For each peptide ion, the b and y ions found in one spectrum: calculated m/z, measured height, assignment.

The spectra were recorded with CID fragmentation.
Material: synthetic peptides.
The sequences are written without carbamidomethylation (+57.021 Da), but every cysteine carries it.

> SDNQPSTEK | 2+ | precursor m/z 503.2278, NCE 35
147.113 10 y1
203.066 60 b2
276.155 40 y2
281.148 40 y5^2
317.109 40 b3
345.177 20 y6^2
377.203 40 y3
402.198 250 y7^2
445.168 400 b4
459.712 40 y8^2
464.235 50 y4
542.221 20 b5
561.288 999 y5
629.253 20 b6
689.346 110 y6
730.300 10 b7
803.389 140 y7
859.343 30 b8

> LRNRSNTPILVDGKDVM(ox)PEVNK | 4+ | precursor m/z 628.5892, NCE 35
261.156 20 y2
360.224 30 y3
367.181 10 y6^2
371.209 10 b6^2
421.733 30 b7^2
474.229 10 y8^2
489.267 10 y4
522.302 10 b14^3
526.802 90 b9^2
538.276 20 y9^2
540.336 30 b4
557.299 30 y15^3
560.644 210 b15^3
566.787 210 y10^2
583.344 190 b10^2
586.320 240 y5
590.982 30 y16^3
593.667 60 b16^3
632.878 120 b11^2
642.679 50 b17^3
673.835 20 y12^2
690.391 999 b12^2
710.040 30 y19^3
718.044 110 b19^3
718.902 150 b13^2
730.377 140 y13^2
733.355 80 y6
741.411 30 b6
748.055 20 y20^3
751.067 210 b20^3
782.950 80 b14^2
786.919 20 y14^2
789.081 140 b21^3
832.423 60 y7
835.445 50 y15^2
840.463 100 b15^2
842.459 30 b7
885.969 20 y16^2
889.997 40 b16^2
947.450 80 y8
963.515 60 b17^2
986.506 10 y18^2

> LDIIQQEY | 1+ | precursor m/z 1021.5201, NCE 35
342.202 70 b3
439.182 50 y3
455.286 70 b4
567.241 160 y4
583.345 200 b5
680.325 90 y5
711.404 340 b6
793.409 50 y6
840.446 999 b7

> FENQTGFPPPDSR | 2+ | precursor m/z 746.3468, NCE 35
262.151 30 y2
474.231 20 y4
519.220 20 b4
571.283 90 y5
608.291 30 y11^2
620.267 30 b5
668.336 999 y6
677.289 20 b6
815.405 60 y7
824.357 270 b7
872.426 110 y8
921.410 20 b8
973.474 60 y9
1018.463 10 b9
1230.543 30 b11

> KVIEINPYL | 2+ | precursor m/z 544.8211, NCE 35
295.165 56 y2
341.255 98 b3
349.216 14 b6^2
392.218 464 y3
397.742 324 b7^2
470.297 98 b4
479.274 563 b8^2
506.261 929 y4
583.381 999 b5
619.345 56 y5
697.424 619 b6
748.388 98 y6
794.477 84 b7
861.472 28 y7
957.540 225 b8

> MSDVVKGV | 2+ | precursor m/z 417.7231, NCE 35
175.108 110 y2
219.080 460 b2
251.173 30 y5^2
303.203 210 y3
334.107 210 b3
352.203 20 y7^2
359.184 80 b7^2
402.271 490 y4
433.175 160 b4
501.340 200 y5
532.244 140 b5
616.366 999 y6
660.339 70 b6
703.398 829 y7
717.360 80 b7

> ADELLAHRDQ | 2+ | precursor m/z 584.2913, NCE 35
187.071 103 b2
262.103 31 y2
313.654 10 y5^2
316.114 185 b3
370.196 113 y6^2
375.693 10 b7^2
418.204 402 y3
426.738 196 y7^2
429.198 216 b4
453.743 82 b8^2
491.259 999 y8^2
511.257 525 b9^2
542.282 185 b5
548.773 309 y9^2
555.263 752 y4
613.319 72 b6
626.300 947 y5
739.385 546 y6
750.378 566 b7
852.469 113 y7
906.479 93 b8
981.511 113 y8
1021.506 62 b9

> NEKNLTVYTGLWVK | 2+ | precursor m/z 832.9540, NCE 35
244.093 26 b2
246.181 26 y2
372.188 66 b3
432.261 171 y3
433.742 53 y7^2
486.231 158 b4
545.345 53 y4
560.785 53 b10^2
599.315 289 b5
602.366 223 y5
617.327 26 b11^2
647.364 26 y11^2
700.362 145 b6
703.414 394 y6
710.367 66 b12^2
711.411 946 y12^2
759.901 79 b13^2
775.932 237 y13^2
799.431 302 b7
866.477 815 y7
962.494 105 b8
965.545 473 y8
1063.542 66 b9
1066.593 999 y9
1120.563 26 b10
1179.677 473 y10
1233.647 131 b11
1293.720 776 y11
1419.727 79 b12
1421.815 79 y12
1518.795 53 b13